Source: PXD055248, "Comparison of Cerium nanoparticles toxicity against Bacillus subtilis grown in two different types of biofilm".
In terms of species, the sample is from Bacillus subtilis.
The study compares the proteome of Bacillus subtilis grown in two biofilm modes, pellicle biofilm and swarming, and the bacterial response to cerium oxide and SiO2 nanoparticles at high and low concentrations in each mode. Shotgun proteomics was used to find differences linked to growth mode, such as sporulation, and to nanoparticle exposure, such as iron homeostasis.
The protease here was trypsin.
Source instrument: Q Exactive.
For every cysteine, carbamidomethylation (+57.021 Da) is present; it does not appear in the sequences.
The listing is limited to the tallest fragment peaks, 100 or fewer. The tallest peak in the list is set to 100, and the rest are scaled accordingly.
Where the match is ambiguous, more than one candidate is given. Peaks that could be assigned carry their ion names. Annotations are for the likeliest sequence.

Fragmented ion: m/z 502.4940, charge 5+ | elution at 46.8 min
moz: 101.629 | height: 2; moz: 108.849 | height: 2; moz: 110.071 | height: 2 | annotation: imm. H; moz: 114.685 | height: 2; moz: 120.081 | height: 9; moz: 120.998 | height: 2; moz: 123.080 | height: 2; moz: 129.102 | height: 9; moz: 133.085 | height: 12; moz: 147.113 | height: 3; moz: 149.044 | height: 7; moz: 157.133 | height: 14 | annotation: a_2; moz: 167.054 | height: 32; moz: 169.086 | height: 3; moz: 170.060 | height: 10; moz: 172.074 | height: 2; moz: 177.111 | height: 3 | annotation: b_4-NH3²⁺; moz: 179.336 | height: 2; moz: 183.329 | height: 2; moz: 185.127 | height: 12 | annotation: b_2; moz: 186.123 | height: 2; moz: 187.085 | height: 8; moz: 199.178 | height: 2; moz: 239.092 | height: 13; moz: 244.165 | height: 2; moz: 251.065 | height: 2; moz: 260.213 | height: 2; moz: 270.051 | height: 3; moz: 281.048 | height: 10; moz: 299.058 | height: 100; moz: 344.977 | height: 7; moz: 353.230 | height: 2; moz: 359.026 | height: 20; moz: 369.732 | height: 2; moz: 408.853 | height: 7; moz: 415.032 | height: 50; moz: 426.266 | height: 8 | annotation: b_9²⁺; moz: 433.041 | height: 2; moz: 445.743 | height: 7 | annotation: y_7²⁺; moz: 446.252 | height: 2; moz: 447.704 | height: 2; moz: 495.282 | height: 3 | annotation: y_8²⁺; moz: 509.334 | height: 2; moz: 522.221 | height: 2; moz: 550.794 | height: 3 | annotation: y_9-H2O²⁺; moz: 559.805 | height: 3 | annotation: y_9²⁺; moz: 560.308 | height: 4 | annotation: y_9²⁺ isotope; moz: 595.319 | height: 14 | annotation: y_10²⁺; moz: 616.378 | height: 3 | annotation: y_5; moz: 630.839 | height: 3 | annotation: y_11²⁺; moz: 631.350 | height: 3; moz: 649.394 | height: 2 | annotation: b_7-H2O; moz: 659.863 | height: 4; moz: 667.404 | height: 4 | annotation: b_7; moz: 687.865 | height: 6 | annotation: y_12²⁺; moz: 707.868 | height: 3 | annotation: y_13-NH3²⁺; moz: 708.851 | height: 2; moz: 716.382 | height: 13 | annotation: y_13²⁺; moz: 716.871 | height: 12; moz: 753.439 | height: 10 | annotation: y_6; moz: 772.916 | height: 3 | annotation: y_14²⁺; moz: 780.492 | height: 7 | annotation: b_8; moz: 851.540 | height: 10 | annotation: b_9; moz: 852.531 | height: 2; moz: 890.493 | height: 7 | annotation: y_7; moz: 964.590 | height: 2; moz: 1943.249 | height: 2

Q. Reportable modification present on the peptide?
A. No, none to report.

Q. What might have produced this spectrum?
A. LAGKPLSIALLGNAAEVHHTLLNR
Probability correct: 99%

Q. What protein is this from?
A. Urocanate hydratase (hutU, P25503), residues 227 to 250.